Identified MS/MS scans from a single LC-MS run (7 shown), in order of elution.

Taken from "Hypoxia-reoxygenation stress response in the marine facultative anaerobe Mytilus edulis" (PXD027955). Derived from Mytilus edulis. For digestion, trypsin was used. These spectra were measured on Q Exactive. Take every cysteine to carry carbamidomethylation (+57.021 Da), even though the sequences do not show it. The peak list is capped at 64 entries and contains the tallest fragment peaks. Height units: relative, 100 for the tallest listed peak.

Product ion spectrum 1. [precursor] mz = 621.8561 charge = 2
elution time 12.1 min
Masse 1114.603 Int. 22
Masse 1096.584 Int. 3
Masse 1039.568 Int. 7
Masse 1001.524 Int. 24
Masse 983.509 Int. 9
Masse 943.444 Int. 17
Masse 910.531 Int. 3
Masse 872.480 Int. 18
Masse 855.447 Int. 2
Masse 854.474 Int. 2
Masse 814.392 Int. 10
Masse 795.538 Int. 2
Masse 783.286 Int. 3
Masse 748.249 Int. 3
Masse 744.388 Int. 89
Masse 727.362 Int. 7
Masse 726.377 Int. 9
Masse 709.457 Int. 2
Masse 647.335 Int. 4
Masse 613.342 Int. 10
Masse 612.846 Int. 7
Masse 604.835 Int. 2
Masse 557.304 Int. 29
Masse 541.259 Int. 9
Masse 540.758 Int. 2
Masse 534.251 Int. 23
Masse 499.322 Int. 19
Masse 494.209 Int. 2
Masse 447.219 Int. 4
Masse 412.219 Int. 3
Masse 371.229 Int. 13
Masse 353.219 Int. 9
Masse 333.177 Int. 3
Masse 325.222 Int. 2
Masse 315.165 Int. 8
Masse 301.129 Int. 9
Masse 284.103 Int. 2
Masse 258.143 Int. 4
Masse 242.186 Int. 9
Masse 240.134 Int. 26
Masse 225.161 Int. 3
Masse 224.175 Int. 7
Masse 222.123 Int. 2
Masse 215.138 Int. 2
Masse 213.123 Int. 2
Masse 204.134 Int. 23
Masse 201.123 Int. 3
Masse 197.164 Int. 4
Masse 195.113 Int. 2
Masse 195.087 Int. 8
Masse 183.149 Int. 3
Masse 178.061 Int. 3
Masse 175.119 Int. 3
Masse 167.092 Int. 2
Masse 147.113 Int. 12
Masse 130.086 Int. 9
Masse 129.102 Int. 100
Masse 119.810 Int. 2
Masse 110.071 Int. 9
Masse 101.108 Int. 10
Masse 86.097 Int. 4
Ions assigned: y1-18 (129.102), y7 (744.388), EK-18 internal (240.134), y9 (1001.524), y2 (204.134), y5 (534.251), y10 (1114.603), b4 (499.322), y8 (872.480), b3 (371.229), y1 (147.113), a1 (101.108), precursor-17^2 (613.342), PISNE internal (541.259), y9-18 (983.509), b2 (242.186), y1-17 (130.086), b3-18 (353.219), y7-18 (726.377), y3-18 (315.165), y7-17 (727.362), b9 (1039.568), b2-18 (224.175), precursor-18^2 (612.846), imm L/I (86.097), EK internal (258.143), y4 (447.219), y6 (647.335), b2-17 (225.161), y3 (333.177), IS internal (201.123), PISN internal (412.219), b8 (910.531), b6 (709.457), y8-18 (854.474), y8-17 (855.447)
Proposed peptides:
1. KLEKPISNEGK, probability 0.99

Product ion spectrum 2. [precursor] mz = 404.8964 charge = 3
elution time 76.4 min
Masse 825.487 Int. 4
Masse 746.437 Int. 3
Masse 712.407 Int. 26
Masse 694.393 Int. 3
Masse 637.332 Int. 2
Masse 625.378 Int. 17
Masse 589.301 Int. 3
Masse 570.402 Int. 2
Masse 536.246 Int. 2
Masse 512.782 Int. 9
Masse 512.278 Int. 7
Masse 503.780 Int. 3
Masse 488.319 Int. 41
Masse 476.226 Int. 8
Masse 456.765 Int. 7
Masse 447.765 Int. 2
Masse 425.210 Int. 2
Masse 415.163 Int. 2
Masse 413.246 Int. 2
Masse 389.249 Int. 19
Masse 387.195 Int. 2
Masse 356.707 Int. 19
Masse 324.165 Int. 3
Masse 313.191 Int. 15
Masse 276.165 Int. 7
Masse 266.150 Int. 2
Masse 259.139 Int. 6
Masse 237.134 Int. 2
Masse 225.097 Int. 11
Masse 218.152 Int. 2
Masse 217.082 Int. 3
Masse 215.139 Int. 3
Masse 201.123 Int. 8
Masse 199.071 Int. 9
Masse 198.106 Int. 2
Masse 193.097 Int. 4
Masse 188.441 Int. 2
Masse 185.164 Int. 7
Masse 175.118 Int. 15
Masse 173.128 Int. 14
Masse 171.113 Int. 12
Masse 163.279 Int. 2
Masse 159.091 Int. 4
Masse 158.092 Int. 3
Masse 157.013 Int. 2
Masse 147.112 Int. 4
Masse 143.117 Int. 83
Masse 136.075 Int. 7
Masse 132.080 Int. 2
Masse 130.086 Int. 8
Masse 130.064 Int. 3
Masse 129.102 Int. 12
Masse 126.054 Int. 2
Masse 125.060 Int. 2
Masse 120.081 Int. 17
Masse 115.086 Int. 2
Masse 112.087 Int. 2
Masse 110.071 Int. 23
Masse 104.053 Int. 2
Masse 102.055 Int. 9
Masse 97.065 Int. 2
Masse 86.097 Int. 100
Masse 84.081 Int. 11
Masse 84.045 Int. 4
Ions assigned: imm L/I (86.097), a2 (143.117), y4 (488.319), y6 (712.407), imm H (110.071), y6^2 (356.707), y3 (389.249), y5 (625.378), y1 (175.118), y5^2 (313.191), SL-28 internal (173.128), b2 (171.113), SH internal (225.097), imm E (102.055), ES-18 internal (199.071), y9-18^2 13C (512.782), SL internal (201.123), y8^2 (456.765), y9-18^2 (512.278), y2 (276.165), y2-17 (259.139), imm E-18 (84.045), y7 (825.487), IT internal (215.139), y6-18 (694.393), SHV internal (324.165), ES internal (217.082), y1-17 (158.092), imm R-17 (112.087), y7^2 (413.246), SLSH internal (425.210), HV internal (237.134)
Proposed peptides:
1. GLESLSHVITR with an M+1 precursor, probability 0.99

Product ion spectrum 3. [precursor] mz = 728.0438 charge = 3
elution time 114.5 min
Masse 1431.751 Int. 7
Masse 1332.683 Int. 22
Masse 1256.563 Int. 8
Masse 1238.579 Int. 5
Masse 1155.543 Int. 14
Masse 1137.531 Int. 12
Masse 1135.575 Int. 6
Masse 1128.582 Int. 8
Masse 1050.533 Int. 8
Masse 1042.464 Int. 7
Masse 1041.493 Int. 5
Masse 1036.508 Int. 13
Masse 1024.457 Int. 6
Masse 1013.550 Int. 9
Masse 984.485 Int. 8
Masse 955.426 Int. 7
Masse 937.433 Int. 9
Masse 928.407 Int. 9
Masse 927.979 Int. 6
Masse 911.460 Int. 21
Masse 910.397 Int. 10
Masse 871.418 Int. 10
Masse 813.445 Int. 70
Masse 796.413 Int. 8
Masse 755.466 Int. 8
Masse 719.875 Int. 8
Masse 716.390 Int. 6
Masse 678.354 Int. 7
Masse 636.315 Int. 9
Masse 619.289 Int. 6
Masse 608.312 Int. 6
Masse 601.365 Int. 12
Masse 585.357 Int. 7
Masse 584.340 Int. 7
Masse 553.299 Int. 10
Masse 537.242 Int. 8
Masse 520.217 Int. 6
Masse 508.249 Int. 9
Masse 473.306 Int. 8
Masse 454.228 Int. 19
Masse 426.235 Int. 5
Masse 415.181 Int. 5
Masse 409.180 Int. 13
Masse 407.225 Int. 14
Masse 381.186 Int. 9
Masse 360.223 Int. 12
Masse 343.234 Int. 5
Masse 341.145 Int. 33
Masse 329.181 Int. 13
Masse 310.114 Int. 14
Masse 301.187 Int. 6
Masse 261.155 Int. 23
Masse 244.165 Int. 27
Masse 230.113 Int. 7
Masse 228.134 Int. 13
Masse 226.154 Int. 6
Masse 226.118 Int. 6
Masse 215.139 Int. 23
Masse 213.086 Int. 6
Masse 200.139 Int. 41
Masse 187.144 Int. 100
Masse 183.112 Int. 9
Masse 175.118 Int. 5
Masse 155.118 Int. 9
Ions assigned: a2 (187.144), y7 (813.445), LN-28 internal (200.139), PDQ internal (341.145), b2 (215.139), y2 (261.155), y12 (1332.683), b9^2 (454.228), y7^2 (407.225), N(deam)GH internal (310.114), b10-18 (1036.508), LN internal (228.134), b3 (329.181), N(deam)GHV internal (409.180), y3 (360.223), y5 (601.365), PDQLV internal (553.299), y9 (1013.550), y7-17 (796.413), y4 (473.306), y18^2 (984.485), y10 (1128.582), y5-17 (584.340), y13 (1431.751), y6 (716.390), y5^2 (301.187), PD internal (213.086), b12-18 (1238.579)
Proposed peptides:
1. TLNLN(deam)GHVGFDSLPDQLVNK, probability 0.95

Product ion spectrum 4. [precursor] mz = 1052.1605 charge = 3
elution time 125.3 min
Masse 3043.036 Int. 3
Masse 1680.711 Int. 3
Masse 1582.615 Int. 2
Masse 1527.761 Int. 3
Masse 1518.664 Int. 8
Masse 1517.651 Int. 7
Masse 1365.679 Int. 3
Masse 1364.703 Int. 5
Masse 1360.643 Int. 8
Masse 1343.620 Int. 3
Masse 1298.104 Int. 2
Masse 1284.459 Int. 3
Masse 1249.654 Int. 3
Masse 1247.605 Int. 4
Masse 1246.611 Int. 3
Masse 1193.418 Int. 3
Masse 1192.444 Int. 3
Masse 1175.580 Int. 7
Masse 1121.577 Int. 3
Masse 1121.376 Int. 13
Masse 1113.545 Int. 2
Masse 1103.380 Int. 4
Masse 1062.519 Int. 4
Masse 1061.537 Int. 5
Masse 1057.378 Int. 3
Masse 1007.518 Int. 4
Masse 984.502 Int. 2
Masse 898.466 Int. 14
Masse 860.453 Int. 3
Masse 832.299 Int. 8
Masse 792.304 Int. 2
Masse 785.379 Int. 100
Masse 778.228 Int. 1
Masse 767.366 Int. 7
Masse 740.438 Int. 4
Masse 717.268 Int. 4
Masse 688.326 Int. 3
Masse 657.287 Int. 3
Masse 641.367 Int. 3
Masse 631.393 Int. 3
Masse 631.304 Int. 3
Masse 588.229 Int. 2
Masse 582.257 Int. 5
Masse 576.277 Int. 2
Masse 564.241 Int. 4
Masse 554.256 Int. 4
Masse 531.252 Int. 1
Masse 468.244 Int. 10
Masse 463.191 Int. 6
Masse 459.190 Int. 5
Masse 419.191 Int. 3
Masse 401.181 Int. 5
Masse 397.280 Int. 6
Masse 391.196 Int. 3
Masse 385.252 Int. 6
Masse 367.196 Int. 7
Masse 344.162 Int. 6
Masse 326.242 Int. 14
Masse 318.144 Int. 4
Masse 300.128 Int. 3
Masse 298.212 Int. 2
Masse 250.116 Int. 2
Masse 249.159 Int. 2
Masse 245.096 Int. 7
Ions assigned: y7 (785.379), y8 (898.466), b3 (326.242), y4 (468.244), y12 (1360.643), y27-18^2 (1518.664), PM(ox) internal (245.096), y3 (367.196), y10 (1175.580), y7-18 (767.366), b14 (1517.651), b4 (397.280), PM(ox)V internal (344.162), NANY internal (463.191), PM(ox)VD internal (459.190), y9 (1061.537), PGYTY internal (582.257), PM(ox)VDEE internal (717.268), b7 (740.438), PGY internal (318.144), y11 13C (1247.605), PGYT internal (419.191), y5 (631.304), y6 (688.326), y11 (1246.611), NAN internal (300.128), YIN internal (391.196), b6 (641.367), b15 (1680.711), y12-17 (1343.620), PM(ox)VDE internal (588.229), b10 (1113.545), b9 (984.502), ILA internal (298.212)
Proposed peptides:
1. VILAPM(ox)VDEEDSSDYINANYIPGYTYGK with an M+1 precursor, probability 0.98

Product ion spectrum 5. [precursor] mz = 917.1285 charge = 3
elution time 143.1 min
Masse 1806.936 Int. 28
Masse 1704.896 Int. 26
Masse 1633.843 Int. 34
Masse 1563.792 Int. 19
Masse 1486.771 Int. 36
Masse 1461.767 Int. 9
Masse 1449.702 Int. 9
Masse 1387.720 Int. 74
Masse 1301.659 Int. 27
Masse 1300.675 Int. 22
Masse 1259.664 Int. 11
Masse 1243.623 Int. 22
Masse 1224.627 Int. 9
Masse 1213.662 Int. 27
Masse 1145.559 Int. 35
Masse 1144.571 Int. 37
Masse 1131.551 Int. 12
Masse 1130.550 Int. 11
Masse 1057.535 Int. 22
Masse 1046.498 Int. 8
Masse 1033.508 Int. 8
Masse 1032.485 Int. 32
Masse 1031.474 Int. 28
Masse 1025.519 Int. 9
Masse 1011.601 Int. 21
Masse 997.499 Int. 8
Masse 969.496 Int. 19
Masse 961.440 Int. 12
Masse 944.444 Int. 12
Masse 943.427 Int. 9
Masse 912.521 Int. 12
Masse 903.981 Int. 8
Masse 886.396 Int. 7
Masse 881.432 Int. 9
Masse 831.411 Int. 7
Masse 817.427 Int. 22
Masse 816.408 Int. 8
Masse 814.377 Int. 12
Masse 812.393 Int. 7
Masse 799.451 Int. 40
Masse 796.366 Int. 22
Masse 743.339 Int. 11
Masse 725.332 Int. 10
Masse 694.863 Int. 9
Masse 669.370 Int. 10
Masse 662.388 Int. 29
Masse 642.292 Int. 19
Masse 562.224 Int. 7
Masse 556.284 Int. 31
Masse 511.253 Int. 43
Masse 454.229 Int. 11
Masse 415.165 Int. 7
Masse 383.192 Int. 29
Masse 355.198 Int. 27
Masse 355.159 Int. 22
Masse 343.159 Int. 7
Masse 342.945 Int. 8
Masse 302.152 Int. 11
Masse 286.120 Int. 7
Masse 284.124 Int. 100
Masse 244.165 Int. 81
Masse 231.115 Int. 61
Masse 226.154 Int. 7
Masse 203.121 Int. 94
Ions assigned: PAD internal (284.124), a2 (203.121), y2 (244.165), y13 (1387.720), b2 (231.115), PADVQ internal (511.253), y7 (799.451), y14 (1486.771), y15 (1633.843), PADV internal (383.192), y6 (662.388), y11 (1213.662), b25^2 (1301.659), y16 (1704.896), y12 (1300.675), APAD internal (355.159), y15^2 (817.427), y9 (1011.601), PADVQM internal (642.292), y21-17^2 (1131.551), y8 (912.521), b3 (302.152), b9 (943.427), y23^3 (816.408), b8 (812.393), y2-18 (226.154), DVQ internal (343.159)
Proposed peptides:
1. MVAPADVQMTAFVSSSDVLHSFALPK with an M+1 precursor, probability 0.85
2. other, probability 0.15

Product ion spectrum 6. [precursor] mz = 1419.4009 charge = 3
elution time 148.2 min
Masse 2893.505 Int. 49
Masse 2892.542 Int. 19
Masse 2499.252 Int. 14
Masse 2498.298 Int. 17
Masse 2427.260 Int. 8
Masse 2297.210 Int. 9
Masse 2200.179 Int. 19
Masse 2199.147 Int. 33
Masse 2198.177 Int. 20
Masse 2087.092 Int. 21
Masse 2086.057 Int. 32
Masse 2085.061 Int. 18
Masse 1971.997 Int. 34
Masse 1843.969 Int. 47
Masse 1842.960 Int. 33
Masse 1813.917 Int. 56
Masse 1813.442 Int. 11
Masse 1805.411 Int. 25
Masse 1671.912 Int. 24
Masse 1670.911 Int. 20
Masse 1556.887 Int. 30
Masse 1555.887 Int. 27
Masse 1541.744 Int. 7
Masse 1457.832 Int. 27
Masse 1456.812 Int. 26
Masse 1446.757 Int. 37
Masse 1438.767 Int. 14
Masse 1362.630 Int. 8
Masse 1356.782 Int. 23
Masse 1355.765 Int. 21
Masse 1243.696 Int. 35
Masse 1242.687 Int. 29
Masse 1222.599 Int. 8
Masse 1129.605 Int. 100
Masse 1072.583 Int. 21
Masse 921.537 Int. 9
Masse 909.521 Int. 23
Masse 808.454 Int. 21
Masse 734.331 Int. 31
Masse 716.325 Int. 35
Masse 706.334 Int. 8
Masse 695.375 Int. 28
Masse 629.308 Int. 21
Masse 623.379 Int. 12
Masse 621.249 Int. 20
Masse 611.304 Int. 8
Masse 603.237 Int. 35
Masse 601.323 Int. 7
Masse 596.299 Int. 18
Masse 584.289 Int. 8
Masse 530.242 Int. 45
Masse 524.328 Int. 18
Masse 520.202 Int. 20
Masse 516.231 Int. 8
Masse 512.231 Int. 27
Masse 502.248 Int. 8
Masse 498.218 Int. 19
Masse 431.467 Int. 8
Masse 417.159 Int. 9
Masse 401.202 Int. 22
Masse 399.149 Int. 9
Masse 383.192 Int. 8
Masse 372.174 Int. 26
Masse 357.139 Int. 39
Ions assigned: y10 (1129.605), y17 13C (1843.969), b5 (530.242), PSGD internal (357.139), y27^2 (1446.757), y11 13C (1243.696), y18 (1971.997), y17 (1842.960), y19 13C (2086.057), y14 13C (1556.887), y11 (1242.687), b5-18 (512.231), y14 (1555.887), y13 (1456.812), IEE internal (372.174), y15 13C (1671.912), y8 (909.521), b4 (401.202), b6 (629.308), y12 (1355.765), y9 (1072.583), PSGDYT internal (621.249), y20 (2198.177), PSGDY internal (520.202), y15 (1670.911), y27 (2892.542), y4 (524.328), y19 (2085.061), PLGQAE internal (596.299), y34^2 (1813.442), y21 (2297.210), b6-18 (611.304), a5 (502.248), b4-18 (383.192), b13 (1362.630)
Proposed peptides:
1. SAIEEVPSGDYTIPLGQAEVLLEGDDVTLIGYGTQVHVLR with an M+2 precursor, probability 0.90

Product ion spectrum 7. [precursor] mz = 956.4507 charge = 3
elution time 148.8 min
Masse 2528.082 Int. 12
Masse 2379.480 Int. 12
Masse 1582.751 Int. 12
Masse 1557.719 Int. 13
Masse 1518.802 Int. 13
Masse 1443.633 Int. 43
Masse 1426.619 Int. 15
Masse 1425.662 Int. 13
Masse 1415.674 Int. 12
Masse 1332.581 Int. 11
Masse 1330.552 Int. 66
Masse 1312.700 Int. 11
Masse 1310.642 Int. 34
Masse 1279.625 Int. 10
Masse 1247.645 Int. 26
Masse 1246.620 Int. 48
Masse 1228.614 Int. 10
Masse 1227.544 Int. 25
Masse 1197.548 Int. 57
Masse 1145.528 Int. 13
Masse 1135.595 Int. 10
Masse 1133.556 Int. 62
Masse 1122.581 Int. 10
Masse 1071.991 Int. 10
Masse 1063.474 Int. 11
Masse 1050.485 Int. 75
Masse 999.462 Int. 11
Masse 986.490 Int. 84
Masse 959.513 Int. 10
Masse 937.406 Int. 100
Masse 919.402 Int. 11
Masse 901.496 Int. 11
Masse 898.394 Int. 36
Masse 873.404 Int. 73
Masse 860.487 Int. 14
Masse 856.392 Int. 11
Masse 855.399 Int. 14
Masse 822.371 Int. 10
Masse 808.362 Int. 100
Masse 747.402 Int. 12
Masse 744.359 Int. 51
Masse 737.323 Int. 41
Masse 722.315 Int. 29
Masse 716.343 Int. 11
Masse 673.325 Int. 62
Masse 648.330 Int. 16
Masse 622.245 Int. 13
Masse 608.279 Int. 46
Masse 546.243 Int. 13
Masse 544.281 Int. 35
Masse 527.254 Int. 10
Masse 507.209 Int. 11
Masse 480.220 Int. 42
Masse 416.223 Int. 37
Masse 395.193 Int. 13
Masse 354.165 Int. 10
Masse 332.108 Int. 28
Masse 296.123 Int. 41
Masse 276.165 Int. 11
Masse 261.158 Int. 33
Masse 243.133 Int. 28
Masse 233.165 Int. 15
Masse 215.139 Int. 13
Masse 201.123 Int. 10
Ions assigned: y8 (937.406), y7 (808.362), y9-64 (986.490), y9 (1050.485), y8-64 (873.404), b12 (1330.552), y6-64 (673.325), y10-64 (1133.556), y10 (1197.548), y7-64 (744.359), y5 (608.279), b13 (1443.633), y4 (480.220), y6 (737.323), y4-64 (416.223), b8 (898.394), y5-64 (544.281), y11 (1310.642), LF internal (261.158), TDD internal (332.108), LE internal (243.133), b13-17 (1426.619), LF-28 internal (233.165), b6 (622.245), y13-18 (1518.802), LT internal (215.139), y2 (276.165), y8-18 (919.402)
Proposed peptides:
1. YASNADYLTTDDLLLFLEAEQGM(ox)TR with an M+1 precursor, probability 0.99